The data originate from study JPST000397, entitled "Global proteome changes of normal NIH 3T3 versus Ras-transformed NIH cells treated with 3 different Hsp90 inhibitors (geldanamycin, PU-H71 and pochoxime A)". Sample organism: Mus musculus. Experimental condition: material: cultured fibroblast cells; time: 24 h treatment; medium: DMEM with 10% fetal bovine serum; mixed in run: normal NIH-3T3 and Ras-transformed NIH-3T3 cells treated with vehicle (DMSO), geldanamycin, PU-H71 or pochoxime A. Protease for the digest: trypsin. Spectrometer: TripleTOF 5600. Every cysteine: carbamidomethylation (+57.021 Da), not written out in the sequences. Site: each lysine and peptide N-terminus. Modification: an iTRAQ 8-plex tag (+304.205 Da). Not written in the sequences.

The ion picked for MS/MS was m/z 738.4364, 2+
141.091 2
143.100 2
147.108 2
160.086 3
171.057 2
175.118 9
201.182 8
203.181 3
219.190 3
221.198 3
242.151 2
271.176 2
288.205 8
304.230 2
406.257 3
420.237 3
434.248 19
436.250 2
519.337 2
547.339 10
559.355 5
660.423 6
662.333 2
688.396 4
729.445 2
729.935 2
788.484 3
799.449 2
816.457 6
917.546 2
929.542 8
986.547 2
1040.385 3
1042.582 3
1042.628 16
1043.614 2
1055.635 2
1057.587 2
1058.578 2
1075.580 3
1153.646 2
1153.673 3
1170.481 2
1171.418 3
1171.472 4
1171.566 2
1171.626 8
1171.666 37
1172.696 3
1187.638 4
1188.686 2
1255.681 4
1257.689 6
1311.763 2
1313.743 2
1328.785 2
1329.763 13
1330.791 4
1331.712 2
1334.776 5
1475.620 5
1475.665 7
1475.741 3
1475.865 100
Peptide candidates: {"ELLQESALIR": "99%"}
Elemental formula: C58[13C]7H114N17[15N]O20
Calculated mass: 1474.8662 Da
Explained intensity: 64%
Cleavages seen: 8 of 9
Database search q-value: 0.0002
Protein: Heat shock protein 75 kDa, mitochondrial (Trap1, Q9CQN1)
Organism: Mus musculus
Explained peaks: y1 at 175.118, y2-NH3 at 271.176, y2 at 288.205, a1 at 406.257, b1 at 434.248, a2 at 519.337, b2 at 547.339, y5 at 559.355, b3 at 660.423, y6 at 688.396, prec-H2O++ at 729.445, prec-NH3++ at 729.935, b4 at 788.484, y7 at 816.457, y8 at 929.542, b6-H2O at 986.547, y9 at 1042.628, b7-H2O at 1057.587, b7-NH3 at 1058.578, b7 at 1075.580, b8-NH3 at 1171.666, b8 at 1188.686, prec at 1475.865